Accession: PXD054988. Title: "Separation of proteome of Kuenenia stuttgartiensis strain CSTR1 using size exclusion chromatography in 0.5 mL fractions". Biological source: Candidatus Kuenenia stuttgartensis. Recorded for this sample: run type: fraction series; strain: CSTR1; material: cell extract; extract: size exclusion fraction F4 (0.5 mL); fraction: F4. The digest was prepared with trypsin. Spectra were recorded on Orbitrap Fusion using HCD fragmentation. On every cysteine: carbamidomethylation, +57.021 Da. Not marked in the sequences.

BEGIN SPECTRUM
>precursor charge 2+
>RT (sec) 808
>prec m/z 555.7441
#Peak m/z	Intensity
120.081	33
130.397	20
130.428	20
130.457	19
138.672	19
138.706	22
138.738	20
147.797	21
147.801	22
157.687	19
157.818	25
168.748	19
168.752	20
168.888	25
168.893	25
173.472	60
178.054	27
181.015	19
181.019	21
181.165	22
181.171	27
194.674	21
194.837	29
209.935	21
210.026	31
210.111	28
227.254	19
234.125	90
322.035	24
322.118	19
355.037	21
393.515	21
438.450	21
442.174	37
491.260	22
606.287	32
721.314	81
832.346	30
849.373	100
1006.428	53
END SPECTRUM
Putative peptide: NFQDDTSQR
Conf.: 99%
Chemical formula: C44H67N15O19
Intensity explained: 32%
Backbone bonds with an ion: 4 of 8
Annotation: 491.260 = y4 | 606.287 = y5 | 721.314 = y6 | 849.373 = y7 | 832.346 = y7-NH3 | 234.125 = a2 | 120.081 = Imm-F